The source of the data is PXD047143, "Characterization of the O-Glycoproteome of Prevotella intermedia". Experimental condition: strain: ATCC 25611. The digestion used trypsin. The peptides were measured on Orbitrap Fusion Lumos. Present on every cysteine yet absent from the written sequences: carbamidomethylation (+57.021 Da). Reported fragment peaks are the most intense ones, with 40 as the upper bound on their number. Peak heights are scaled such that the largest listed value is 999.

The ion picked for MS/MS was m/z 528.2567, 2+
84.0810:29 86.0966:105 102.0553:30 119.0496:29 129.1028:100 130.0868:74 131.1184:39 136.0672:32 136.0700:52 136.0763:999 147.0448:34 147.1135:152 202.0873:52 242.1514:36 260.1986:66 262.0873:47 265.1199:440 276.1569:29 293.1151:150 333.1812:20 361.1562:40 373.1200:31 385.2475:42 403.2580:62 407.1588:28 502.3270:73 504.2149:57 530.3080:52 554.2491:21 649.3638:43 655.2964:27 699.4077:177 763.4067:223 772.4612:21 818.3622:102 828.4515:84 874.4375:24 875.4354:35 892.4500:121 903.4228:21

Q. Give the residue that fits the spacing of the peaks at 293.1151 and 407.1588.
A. Observed 114.0437, residue mass 114.0429, matched to asparagine (N).

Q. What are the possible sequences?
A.
1. YENM(ox)VE(me)IK | good, 90%

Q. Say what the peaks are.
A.
imm K-NH3	84.0810
imm L/I	86.0966
imm E	102.0553
y1-H2O	129.1028
y1-NH3	130.0868
imm Y	136.0763
y1	147.1135
y2	260.1986
int(NM(ox))	262.0873
a2	265.1199
b2	293.1151
int(NM(ox)V)	361.1562
y3-H2O	385.2475
y3	403.2580
b3	407.1588
y4	502.3270
int(NM(ox)VE(me))	504.2149
y5	649.3638
y6-CH4SO	699.4077
y6	763.4067
y7-CH4SO	828.4515
y7-H2O	874.4375
y7	892.4500

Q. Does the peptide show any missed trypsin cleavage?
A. Count: 0.

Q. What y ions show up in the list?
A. y1, y2, y3, y4, y5, y6 and y7.

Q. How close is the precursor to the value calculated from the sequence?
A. Taking 528.2575 as the calculated m/z, the error equals -1.6 ppm.